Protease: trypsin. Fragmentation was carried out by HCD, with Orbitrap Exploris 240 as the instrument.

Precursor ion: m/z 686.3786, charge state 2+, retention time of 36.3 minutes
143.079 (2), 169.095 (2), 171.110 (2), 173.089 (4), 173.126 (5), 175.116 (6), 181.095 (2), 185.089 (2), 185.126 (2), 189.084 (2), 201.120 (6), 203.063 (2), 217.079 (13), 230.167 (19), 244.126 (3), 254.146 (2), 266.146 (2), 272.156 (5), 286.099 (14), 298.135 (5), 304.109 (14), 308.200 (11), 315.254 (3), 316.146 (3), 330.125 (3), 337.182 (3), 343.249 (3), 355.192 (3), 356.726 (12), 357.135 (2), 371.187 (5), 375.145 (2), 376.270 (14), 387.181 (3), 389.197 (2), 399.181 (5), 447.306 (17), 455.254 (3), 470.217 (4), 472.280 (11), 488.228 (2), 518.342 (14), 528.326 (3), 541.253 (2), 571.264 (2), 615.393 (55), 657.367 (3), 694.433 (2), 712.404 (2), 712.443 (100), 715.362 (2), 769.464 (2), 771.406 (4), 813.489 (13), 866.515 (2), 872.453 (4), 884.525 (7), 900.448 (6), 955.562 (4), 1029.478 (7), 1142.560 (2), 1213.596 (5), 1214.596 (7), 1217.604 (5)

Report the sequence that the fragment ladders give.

From precursor m/z 686.3786 and charge 2+, the neutral mass comes to 1370.743 Da.

y fragments, read from the C-terminus, starting with one water and one proton (19.018):
y1 376.270: +357.252 = K(+229.16)
y2 447.306: +71.036 = A
y3 518.342: +71.036 = A
y4 615.393: +97.051 = P
y5 712.443: +97.050 = P
y6 813.489: +101.046 = T
y7 884.525: +71.036 = A
y8 955.562: +71.037 = A
End of the y ladder to MH+: 416.19 = an open gap

b-ion ladder, read starting at the N-terminus, from a single proton (1.007):
b2 217.079: +216.072 = maybe D + T, or E + S; order not shown
b3 304.109: +87.030 = S
b5 488.228: +184.119 = maybe A + L/I; order not shown

Between the cleavages of b 304.109 and y 955.562, by the precursor mass: 113.09 = L/I

So far the sequence reads (216.072 Da)SLAATPPAAK(tmt), with masses in place of the unread parts. I and L are not distinguished.

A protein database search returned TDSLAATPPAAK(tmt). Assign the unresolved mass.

Gap 216.072 -> TD (216.075)
Whole peptide: calculated 1370.761 Da, measured 1370.743.

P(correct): 99%
Explained peaks:
712.443: y5
615.393: y4
230.167: intact tag
447.306: y2
304.109: b3
376.270: y1
286.099: b3-H2O
518.342: y3
813.489: y6
217.079: b2
884.525: y7
201.120: internal-SL
173.126: internal-SL-CO
298.135: internal-DSL-H2O
272.156: internal-SLA
399.181: b4-H2O
470.217: b5-H2O
173.089: internal-AT
955.562: y8
316.146: internal-DSL
244.126: internal-AAT
337.182: internal-PPAA
387.181: internal-DSLA
254.146: internal-SLA-H2O
488.228: b5
541.253: b6-H2O
266.146: internal-PPA
203.063: internal-DS
143.079: internal-AA
866.515: y7-H2O
185.126: internal-LA
189.084: a2
169.095: internal-PA